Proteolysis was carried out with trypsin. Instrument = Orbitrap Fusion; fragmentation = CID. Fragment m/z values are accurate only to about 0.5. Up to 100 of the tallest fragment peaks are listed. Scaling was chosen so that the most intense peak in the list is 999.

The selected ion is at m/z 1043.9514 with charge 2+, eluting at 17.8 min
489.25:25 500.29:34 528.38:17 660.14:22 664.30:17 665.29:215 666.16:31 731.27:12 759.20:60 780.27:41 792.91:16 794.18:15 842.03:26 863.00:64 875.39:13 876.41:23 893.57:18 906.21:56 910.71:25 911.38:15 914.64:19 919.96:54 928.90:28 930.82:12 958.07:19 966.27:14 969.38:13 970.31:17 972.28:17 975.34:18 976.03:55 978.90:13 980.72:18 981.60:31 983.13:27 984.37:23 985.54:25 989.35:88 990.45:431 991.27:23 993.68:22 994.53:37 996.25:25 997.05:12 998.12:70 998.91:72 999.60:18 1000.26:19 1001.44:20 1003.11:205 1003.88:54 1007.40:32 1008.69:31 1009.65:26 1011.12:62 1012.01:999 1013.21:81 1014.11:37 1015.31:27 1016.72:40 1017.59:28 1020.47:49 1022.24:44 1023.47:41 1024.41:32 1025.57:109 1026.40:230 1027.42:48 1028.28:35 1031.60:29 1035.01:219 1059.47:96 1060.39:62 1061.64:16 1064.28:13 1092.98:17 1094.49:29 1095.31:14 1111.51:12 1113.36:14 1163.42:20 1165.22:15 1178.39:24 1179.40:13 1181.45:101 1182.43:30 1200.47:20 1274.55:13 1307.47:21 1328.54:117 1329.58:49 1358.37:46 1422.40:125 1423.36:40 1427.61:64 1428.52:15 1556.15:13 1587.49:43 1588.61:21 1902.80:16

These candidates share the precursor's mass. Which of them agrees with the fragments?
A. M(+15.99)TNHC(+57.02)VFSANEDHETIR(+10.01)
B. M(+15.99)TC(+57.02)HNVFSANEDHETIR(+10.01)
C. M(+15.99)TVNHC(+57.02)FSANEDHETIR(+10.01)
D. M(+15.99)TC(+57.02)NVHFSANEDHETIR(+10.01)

A
b and y ions matched to peaks: 23 for A, 19 for B, 17 for C and 17 for D.

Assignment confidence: 99%
Peak identities:
b5 660.14
y5 665.29
y5 iso1 666.16
b6 759.20
y6 780.27
y14²⁺ 863.00
b7 906.21
y15²⁺ 919.96
p-H2O²⁺ 1035.01
y9 1094.49
y9 iso1 1095.31
y10-H2O 1163.42
b10 1178.39
b10 iso1 1179.40
y10 1181.45
y10 iso1 1182.43
b11 1307.47
y11 1328.54
y11 iso1 1329.58
b12 1422.40
b12 iso1 1423.36
y12 1427.61
y12 iso1 1428.52